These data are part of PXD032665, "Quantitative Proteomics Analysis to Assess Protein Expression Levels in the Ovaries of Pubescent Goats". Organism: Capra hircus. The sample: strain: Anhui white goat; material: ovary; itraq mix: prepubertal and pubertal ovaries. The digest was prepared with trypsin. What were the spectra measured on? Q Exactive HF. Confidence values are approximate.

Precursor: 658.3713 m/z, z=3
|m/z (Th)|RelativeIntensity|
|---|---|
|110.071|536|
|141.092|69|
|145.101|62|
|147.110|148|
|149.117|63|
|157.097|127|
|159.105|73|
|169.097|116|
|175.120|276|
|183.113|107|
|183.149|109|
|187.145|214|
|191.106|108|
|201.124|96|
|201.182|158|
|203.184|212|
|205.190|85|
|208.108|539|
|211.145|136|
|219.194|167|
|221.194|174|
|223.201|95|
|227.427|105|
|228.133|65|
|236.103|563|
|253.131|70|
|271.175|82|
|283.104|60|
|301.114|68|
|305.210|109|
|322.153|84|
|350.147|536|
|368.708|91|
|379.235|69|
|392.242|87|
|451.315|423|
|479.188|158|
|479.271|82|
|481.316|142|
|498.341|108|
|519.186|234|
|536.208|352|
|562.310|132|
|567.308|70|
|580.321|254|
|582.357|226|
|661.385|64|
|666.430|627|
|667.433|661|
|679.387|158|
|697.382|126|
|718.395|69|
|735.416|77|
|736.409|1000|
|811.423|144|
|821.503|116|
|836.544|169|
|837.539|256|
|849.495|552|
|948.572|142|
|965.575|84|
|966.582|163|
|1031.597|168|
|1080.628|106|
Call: [+304.2054]-SSTVGLVTLNDMK[+304.2054] - 0.90
PTMs: an iTRAQ 8-plex tag on the N-terminus and an iTRAQ 8-plex tag on K13
Matched intensity: 29%
Protein: Family with sequence similarity 50 member A (FAM50A, A0A452DP28)
Location: 62-74
Protein's organism: Capra hircus
Neutral mass: 1972.092 Da
Order not fixed by the main ion series: V7-L9
Identified fragments: 305.210 (tag ion), 392.242 (b1), 451.315 (y1), 479.271 (b2), 562.310 (b3-H2O), 580.321 (b3), 582.357 (y2), 679.387 (b4), 697.382 (y3), 718.395 (b5-H2O), 736.409 (b5), 811.423 (y4), 821.503 (a6), 849.495 (b6), 1031.597 (b8-H2O)